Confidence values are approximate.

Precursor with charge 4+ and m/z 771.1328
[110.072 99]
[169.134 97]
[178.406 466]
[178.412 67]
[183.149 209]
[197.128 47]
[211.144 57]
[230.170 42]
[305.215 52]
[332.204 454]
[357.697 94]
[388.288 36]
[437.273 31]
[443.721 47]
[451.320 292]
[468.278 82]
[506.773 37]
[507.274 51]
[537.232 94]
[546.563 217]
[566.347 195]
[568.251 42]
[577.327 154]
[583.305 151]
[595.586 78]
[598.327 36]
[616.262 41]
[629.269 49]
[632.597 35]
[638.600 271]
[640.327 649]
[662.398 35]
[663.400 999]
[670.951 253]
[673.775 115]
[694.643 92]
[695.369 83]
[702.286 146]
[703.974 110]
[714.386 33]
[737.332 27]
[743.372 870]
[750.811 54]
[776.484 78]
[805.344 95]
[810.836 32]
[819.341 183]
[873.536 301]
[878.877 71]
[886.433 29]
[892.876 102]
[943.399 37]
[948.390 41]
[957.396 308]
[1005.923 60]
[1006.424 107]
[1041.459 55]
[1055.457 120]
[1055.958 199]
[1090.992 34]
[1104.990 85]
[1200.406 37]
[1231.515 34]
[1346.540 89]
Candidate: [TMTpro]-GGSAHGDDDDDGPHFEPVVPLPDK[TMTpro] [99%]
PTMs: a TMTpro tag on the N-terminus and a TMTpro tag on K24
Calculated mass: 3080.4973 Da
Error: +1.6 ppm
Cleavages seen: 17 of 23
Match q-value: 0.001
From protein: E3 SUMO-protein ligase RanBP2 (RANBP2, P49792)
Species: Homo sapiens
Specificity: one end was not made by the enzyme
Peak assignments:
- 451.32: y1
- 566.35: y2
- 663.40: y3
- 332.20: y3^2
- 776.48: y4
- 873.54: y5
- 437.27: y5^2
- 577.33: b4
- 714.39: b5
- 357.70: b5^2
- 886.43: b7
- 443.72: b7^2
- 1231.52: b10
- 616.26: b10^2
- 1346.54: b11
- 673.78: b11^2
- 702.29: b12^2
- 750.81: b13^2
- 819.34: b14^2
- 546.56: b14^3
- 892.88: b15^2
- 595.59: b15^3
- 957.40: b16^2
- 638.60: b16^3
- 1005.92: b17^2
- 670.95: b17^3
- 1055.46: b18^2
- 703.97: b18^3
- 1104.99: b19^2
- 948.39: b16-18^2
- 169.13: internal-PV-28
- 183.15: internal-PL-28
- 197.13: internal-PV
- 211.14: internal-PL
- 110.07: immonium H
- 305.22: tag ion
- 1006.42: b17^2 M+1
- 1055.96: b18^2 M+1

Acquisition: Sample organism: Homo sapiens. The digestion used trypsin. Spectra from Orbitrap Fusion Lumos, fragmentation method HCD.